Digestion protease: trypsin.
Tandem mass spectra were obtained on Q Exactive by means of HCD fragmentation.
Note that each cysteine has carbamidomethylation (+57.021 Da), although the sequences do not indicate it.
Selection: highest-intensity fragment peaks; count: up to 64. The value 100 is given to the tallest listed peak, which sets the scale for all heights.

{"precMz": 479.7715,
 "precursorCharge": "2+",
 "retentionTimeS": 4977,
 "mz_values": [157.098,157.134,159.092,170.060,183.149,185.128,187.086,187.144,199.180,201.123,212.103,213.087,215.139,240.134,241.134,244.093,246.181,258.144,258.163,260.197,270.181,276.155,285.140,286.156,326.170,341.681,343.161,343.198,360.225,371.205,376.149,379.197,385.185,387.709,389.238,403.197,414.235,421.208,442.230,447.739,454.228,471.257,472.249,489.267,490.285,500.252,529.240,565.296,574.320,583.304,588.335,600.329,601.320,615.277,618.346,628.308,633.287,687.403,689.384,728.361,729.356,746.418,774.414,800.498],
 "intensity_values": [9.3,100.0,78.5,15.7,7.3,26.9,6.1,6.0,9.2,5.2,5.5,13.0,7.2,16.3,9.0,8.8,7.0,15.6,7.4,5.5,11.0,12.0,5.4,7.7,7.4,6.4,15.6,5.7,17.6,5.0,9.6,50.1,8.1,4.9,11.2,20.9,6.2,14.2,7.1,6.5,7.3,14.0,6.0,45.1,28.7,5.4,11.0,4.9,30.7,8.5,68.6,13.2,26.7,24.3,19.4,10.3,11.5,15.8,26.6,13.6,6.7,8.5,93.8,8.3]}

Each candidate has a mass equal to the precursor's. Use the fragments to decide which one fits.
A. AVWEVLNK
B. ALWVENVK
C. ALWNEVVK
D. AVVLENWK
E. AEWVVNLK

Option B. Matches (b and y ions) = 0 for A, 8 for B, 6 for C, 1 for D and 1 for E.

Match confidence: near certain
Fragment annotation: 246.18 = y(2)+ +VK, 360.23 = y(3)+ +N, 489.27 = y(4)+ +E, 588.34 = y(5)+ +V, 774.41 = y(6)+ +W, 387.71 = y(6)++, 185.13 = b(2)+ +AL, 371.21 = b(3)+ +W, 343.20 = y(3)-NH3+, 286.16 = y(5)-NH3++, 379.20 = y(6)-NH3++, 157.13 = a(2)+, 471.26 = parent-NH3++, 244.09 = EN internal, 343.16 = VEN internal, 442.23 = VENV internal, 529.24 = WVEN internal, 159.09 = Imm-W